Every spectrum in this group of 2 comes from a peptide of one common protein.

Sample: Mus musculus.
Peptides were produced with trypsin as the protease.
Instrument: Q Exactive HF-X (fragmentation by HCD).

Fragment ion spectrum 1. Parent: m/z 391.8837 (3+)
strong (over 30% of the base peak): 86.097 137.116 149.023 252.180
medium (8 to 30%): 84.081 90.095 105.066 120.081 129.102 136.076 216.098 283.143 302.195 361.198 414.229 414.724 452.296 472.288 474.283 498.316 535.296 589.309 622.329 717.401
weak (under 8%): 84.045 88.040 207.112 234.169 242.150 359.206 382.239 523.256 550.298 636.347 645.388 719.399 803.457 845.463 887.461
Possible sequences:
#1 SQIQKDLWR	0.99
Peak labels: imm(Q-NH3) = 84.05, imm(K-NH3) = 84.08, imm(L/I) = 86.10, imm(D) = 88.04, b2 = 216.10, y5(2+) = 359.21, y2 = 361.20, y6-H2O(2+) = 414.23, y6-NH3(2+) = 414.72, y3 = 474.28, y8-NH3(2+) = 535.30, y4 = 589.31, y5 = 717.40, y6 = 845.46

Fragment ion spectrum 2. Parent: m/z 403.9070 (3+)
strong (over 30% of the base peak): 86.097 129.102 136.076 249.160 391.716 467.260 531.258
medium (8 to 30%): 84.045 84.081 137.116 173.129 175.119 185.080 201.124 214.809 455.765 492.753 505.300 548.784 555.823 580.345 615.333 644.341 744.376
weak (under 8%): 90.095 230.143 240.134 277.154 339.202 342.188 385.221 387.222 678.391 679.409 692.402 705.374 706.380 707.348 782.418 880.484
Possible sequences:
#1 VTVKPPEQRR	0.99
Peak labels: imm(E-H2O) = 84.05, imm(K-NH3) = 84.08, a2 = 173.13, y1 = 175.12, b2 = 201.12, y3(2+) = 230.14, y6(2+) = 391.72, y7(2+) = 455.77, y8(2+) = 505.30, y9(2+) = 555.82

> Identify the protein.
Pleckstrin homology domain-containing family A member 7 (Plekha7, Q3UIL6).

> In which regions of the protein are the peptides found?
VTVKPPEQRR (591-600), SQIQKDLWR (803-811).

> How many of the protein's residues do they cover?
They cover 2% of the protein, 19 of its 1118 residues.